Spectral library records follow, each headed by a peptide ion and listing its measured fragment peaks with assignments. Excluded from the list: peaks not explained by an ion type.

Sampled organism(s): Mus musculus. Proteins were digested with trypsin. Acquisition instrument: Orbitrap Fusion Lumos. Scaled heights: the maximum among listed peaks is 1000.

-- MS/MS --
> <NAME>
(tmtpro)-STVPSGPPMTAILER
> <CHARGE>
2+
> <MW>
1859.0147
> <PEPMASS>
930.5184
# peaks
(175.1201 272) <y1>;(305.2152 246) <intact tag>;(392.2487 223) <b1>;
(417.2489 98) <y3>;(465.7657 139) <y8²⁺>;(493.2962 248) <b2>;
(564.3771 168) <a3>;(592.3633 298) <b3>;(833.4748 116) <b6>;
(1084.5914 186) <y10>;(1268.6716 1000) <y12>
Confidence: 99%

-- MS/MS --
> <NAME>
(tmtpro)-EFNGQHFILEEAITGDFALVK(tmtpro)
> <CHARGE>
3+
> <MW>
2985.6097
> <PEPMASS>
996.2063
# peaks
(110.0718 1000) <imm H>;(120.0815 197) <imm F>;(434.2574 134) <b1>;
(451.3229 591) <y1>;(509.2601 915) <b6²⁺>;(550.3895 341) <y2>;
(582.7921 640) <b7²⁺>;(583.2950 642) <b7²⁺ M+1>;(630.8270 126) <b8-NH3²⁺>;
(639.3322 210) <b8²⁺>;(663.4777 158) <y3>;(695.8701 164) <b9²⁺>;
(696.3779 226) <b9²⁺ M+1>;(734.5181 180) <y4>;(880.4517 633) <b5>
Confidence: 90%

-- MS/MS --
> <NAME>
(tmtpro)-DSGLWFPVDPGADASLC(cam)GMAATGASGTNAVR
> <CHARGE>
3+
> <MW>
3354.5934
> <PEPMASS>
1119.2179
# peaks
(120.0810 414) <imm F>;(155.0835 145) <int PG>;(159.0930 286) <imm W>;
(175.1202 351) <y1>;(226.1204 151) <int PGA>;(312.1558 234) <int PVD>;
(341.1479 326) <int DPGA>;(420.2437 241) <b1>;(564.2960 205) <b3>;
(617.3333 173) <y6>;(649.3864 368) <a4>;(677.3815 1000) <b4>;
(704.3768 204) <y7>;(832.4274 483) <y9>;(835.4624 299) <a5>;
(863.4629 945) <b5>;(933.4756 481) <y10>;(1004.5187 339) <y11>;
(1010.5350 990) <b6>;(1075.5442 244) <y12>;(1206.6339 200) <b8>;
(1263.6090 227) <y14>;(1264.6172 270) <y14 M+1>;(1321.6968 347) <b9>;
(1423.6426 206) <y15>
Confidence: 90%